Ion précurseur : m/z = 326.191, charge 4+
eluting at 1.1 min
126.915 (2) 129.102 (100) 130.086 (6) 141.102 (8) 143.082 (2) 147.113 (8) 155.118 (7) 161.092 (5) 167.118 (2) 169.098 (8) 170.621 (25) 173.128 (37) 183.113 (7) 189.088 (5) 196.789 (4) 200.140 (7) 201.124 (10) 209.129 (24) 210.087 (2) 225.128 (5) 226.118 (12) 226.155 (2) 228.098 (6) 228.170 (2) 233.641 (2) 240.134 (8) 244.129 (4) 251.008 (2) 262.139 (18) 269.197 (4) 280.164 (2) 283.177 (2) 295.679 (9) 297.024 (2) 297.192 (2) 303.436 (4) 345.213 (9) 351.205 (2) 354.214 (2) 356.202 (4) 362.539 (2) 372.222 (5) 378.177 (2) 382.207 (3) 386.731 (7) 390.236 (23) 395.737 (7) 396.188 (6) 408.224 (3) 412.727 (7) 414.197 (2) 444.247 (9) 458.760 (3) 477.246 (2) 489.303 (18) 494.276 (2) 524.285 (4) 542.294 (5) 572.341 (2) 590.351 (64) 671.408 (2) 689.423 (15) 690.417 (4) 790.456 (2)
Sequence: AKPAGSTVTVKDK
Probability: 0.99
Mods: none | Theoretical neutral mass: 1300.7351 Da | Matched intensity: 75% | Bonds covered: 9 of 12 | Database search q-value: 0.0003
Assigned peaks: 129.102 y1-H2O+, 590.351 y5+, 173.128 int(TV-CO), 390.236 y3+, 489.303 y4+, 262.139 y2+, 689.423 y6+, 226.118 int(PAG), 201.124 int(TV), 345.213 y6++, 295.679 y5++, 444.247 int(TVKD), 147.113 y1+, 141.102 int(PA-CO), 169.098 int(PA), 200.140 b2+, 386.731 y7-H2O++, 395.737 y7++, 183.113 b2-NH3+, 130.086 y1-NH3+, 161.092 int(ST-CO), 372.222 y3-H2O+, 189.088 int(ST), 244.129 y2-H2O+, 269.197 a3+, 408.224 b5-NH3+, 458.760 y9-H2O++, 354.214 int(KPAG), 494.276 b6-H2O+, 280.164 b3-NH3+, 226.155 int(KP), 671.408 y6-H2O+, 297.192 b3+, 351.205 b4-NH3+, 572.341 y5-H2O+, 414.197 int(PAGST), 228.170 int(VK)

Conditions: The proteins had been digested by trypsin. Fragmented using HCD.